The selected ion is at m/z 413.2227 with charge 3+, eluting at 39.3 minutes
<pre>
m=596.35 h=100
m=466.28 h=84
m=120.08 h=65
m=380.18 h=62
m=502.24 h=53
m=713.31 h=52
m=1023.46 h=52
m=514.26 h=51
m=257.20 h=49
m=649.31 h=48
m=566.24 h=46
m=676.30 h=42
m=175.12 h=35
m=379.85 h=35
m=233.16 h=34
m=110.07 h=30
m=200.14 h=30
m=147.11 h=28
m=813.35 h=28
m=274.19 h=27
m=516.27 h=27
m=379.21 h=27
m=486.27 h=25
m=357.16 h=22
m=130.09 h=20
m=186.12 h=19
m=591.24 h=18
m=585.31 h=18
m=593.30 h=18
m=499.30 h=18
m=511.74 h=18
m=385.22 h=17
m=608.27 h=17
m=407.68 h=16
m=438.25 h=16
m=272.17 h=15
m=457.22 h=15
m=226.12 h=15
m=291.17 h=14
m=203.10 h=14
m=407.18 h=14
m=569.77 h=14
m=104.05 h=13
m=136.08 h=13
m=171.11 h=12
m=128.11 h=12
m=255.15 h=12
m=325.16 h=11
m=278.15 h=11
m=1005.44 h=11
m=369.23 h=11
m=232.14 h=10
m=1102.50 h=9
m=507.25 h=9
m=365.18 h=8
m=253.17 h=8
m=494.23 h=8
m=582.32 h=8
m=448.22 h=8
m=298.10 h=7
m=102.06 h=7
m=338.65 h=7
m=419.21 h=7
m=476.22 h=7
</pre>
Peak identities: 175.12 y1 +R; 272.17 y2 +P; 369.23 y3 +P; 466.28 y4 +P; 255.15 y2-NH3; 186.12 a2
Candidate: NVDTQTIPPPR
Confidence: 90%
Modified residues: none | Chemical formula: C53H88N16O18 | Calculated monoisotopic mass: 1236.6463 Da | Precursor error: +0.0 ppm | Explained intensity: 11% | Cleavages seen: 4 of 10 | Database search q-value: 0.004 | Protein: Uncharacterized protein, isoform B (Dmel\CG9313, A0A0B4LG18) | Residues: 240-250 | Protein's organism: Drosophila melanogaster

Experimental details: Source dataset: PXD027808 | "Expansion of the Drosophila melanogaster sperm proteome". organism=Drosophila melanogaster. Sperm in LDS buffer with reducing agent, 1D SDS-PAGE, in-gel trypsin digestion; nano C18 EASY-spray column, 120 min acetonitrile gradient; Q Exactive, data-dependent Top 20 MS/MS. The sample: strain: w1118; material: sperm from seminal vesicles; time: 7 days old; medium: cornmeal medium. Peptides were generated by digestion with trypsin. Measured on Q Exactive.